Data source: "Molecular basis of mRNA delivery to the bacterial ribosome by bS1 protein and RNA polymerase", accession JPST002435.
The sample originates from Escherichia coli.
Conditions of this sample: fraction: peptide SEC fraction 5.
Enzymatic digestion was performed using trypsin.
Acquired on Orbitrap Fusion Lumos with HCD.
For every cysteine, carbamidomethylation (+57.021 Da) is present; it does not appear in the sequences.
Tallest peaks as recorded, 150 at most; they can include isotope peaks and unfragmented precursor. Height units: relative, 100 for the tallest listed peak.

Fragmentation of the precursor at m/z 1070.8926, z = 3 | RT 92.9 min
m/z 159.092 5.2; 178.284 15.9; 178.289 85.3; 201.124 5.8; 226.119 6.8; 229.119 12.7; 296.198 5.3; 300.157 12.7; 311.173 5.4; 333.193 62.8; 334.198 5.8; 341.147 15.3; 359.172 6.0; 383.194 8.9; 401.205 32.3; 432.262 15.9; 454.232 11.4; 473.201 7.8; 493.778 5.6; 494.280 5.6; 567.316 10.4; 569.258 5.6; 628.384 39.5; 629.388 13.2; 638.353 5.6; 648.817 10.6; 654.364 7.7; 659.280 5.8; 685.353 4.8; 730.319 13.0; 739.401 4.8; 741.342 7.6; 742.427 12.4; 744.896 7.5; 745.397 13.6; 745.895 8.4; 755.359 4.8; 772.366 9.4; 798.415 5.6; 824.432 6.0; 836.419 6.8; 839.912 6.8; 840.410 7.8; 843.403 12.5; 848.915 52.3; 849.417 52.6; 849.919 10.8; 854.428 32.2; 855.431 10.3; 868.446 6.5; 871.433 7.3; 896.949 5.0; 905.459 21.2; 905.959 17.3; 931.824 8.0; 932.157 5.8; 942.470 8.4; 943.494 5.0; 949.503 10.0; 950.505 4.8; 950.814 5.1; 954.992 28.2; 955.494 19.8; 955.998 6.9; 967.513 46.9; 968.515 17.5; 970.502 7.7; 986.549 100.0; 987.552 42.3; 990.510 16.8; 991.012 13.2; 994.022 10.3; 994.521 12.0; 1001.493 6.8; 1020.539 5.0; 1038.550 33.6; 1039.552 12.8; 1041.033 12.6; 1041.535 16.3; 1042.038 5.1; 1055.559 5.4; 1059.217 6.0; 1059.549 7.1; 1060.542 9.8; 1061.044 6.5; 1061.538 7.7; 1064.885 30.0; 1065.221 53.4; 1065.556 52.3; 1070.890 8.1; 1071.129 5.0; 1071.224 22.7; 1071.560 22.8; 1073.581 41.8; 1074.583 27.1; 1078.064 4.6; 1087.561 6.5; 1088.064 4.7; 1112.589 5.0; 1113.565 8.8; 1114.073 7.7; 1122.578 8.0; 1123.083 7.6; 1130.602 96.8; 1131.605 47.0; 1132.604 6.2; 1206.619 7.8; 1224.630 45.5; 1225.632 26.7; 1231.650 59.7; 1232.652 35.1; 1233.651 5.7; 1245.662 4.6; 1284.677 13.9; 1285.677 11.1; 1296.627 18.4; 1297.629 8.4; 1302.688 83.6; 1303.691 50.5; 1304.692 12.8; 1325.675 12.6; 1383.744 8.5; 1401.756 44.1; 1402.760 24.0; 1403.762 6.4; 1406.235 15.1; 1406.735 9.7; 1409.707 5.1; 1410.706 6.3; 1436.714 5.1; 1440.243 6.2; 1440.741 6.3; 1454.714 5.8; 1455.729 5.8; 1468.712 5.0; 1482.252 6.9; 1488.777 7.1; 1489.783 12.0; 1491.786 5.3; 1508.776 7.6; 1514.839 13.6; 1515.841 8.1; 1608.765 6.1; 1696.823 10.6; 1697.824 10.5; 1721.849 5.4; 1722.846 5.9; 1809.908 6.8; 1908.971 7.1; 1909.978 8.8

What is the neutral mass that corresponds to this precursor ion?
3209.656 Da, which is the difference m/z − 1.00728 multiplied by 3.

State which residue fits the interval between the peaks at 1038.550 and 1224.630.
Delta = 186.080; match: tryptophan (W) (residue mass 186.079).

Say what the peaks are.
333.193: y2 +WK
432.262: y3 +V
628.384: y5 +PV
742.427: y6 +N
986.549: y8 +PF
493.778: y8(2+)
1073.581: y9 +S
1130.602: y10 +G
1231.650: y11 +T
1302.688: y12 +A
1401.756: y13 +V
1514.839: y14 +L
943.494: y18(2+)
994.022: y19(2+) +T
1122.578: y21(2+) +AW
1491.786: y28(2+)
229.119: b2 +VE
300.157: b3 +A
401.205: b4 +T
741.342: b7 +PQD
854.428: b8 +I
967.513: b9 +I
1038.550: b10 +A
1224.630: b11 +W
1325.675: b12 +T
1454.714: b13 +E
1696.823: b16 +GNA
1809.908: b17 +L
1908.971: b18 +V
1112.589: y10-H2O
1284.677: y12-H2O
1383.744: y13-H2O
1078.064: y20-H2O(2+)
383.194: b4-H2O
836.419: b8-H2O
949.503: b9-H2O
1020.539: b10-H2O
1206.619: b11-H2O
1436.714: b13-H2O
1608.765: b15-NH3
201.124: a2
1064.885: prec-H2O(3+)
1070.890: prec(3+)
226.119: int. PQ
296.198: int. PVV
311.173: int. NPV
341.147: int. PQD
359.172: int. AWT
454.232: int. PQDI
567.316: int. PQDII
638.353: int. PQDIIA
654.364: int. PFNPVV
159.092: imm. W
334.198: y2+i
494.280: y8(2+)+i
629.388: y5+i
855.431: b8+i
950.505: b9-H2O+i
968.515: b9+i
987.552: y8+i
994.521: y19(2+)+i
1039.552: b10+i
1065.221: prec-H2O(3+)+i
1065.556: prec-H2O(3+)+2i
1071.224: prec(3+)+i
1071.560: prec(3+)+2i
1074.583: y9+i
1123.083: y21(2+)+i
1131.605: y10+i
1132.604: y10+2i
1225.632: b11+i
1232.652: y11+i
1233.651: y11+2i
1285.677: y12-H2O+i
1303.691: y12+i
1304.692: y12+2i
1402.760: y13+i
1403.762: y13+2i
1455.729: b13+i
1515.841: y14+i
1697.824: b16+i
1909.978: b18+i

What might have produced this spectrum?
VEATPQDIIAWTEGNALVATGSPFNPVVWK
Certainty: near certain

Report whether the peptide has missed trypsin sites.
None.

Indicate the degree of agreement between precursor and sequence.
Calculation gives m/z 1070.8872, hence an error of +5.1 ppm.